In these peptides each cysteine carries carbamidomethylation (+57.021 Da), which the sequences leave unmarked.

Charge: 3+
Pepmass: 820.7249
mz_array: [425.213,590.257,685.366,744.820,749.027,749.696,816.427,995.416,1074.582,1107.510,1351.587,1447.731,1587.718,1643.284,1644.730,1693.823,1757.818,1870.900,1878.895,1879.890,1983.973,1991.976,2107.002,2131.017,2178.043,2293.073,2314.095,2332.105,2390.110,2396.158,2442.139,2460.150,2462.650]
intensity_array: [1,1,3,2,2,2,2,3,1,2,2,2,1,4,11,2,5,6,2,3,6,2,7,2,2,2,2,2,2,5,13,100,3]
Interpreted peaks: 995.416 [y_8]; 1351.587 [y_12]; 744.820 [y_13 2+]; 1587.718 [y_14]; 1644.730 [y_15]; 1757.818 [y_16]; 1870.900 [y_17]; 1983.973 [y_18]; 2131.017 [y_19]; 749.027 [y_20 3+]; 2332.105 [y_21]; 590.257 [b_6]; 816.427 [b_8]; 1693.823 [y_16-CH4SO]; 1447.731 [b_15-H2O]; 2460.150 [precursor]
Candidates:
#1 AGSNM(+15.99)LLIGVHGPTTPCEEVSM(+15.99)K - 99%
Molecular formula: C102H170N28O36S3
Calculated mass: 2459.1495 Da
Error: +1.4 ppm
Matched intensity: 73%
Protein match: Filamin-B (Flnb, Q80X90)
Taxon: Mus musculus
Precursor neutral mass: 2459.153 Da
Order not shown by the fragments: A1-G2, G12-T15, P16-K23

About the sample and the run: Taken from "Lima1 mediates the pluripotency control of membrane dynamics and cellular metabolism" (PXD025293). This one is from Mus musculus. Recorded for this sample: treatment: proximity-dependent biotinylation of Lima1 interactors; extract: anti-biotin antibody enrichment of biotinylated peptides. Peptides were generated by digestion with trypsin. MS used: timsTOF Pro. The peak lists were processed by MaxQuant, which moves fragments of known charge to their 1+ m/z.